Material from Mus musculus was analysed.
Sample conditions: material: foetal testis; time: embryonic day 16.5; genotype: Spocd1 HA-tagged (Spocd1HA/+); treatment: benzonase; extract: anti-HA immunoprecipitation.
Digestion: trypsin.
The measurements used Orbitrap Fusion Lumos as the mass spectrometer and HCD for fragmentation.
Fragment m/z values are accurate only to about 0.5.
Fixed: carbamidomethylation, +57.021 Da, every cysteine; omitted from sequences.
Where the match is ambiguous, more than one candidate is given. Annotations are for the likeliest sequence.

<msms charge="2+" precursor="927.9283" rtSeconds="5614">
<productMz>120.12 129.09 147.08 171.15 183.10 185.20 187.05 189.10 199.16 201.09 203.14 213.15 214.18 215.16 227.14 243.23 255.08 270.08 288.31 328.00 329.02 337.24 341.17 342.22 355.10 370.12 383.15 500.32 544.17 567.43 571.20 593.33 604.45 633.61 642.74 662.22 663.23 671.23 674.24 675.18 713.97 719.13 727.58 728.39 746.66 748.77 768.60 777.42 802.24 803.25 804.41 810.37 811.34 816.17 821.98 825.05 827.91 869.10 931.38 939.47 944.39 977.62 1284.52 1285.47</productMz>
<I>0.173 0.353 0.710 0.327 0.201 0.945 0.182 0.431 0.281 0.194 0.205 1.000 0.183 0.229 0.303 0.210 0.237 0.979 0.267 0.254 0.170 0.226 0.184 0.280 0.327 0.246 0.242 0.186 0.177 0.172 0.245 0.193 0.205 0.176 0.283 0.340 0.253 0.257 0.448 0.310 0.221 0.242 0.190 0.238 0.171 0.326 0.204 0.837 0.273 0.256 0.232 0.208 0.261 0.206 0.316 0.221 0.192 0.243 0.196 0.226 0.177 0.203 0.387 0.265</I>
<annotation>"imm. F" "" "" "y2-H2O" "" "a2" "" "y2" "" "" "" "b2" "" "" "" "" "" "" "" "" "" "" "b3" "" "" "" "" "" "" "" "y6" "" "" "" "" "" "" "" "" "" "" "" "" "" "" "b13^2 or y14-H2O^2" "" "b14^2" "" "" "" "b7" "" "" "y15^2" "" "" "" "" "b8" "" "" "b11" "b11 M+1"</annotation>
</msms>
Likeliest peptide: VLQQGHFEDDDPDGLLG (confidence 99%)
PTMs: none | Precursor error: -0.6 ppm | Explained intensity: 31% | Backbone bonds with an ion: 7 of 16 | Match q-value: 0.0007 | Source protein: Sterile alpha motif domain-containing protein 1 (Samd1, D3YXK1) | Protein positions: 503-519 | Organism: Mus musculus | Order not fixed by the main ion series: V1-L2, Q4-F7, P12-G14, L16-G17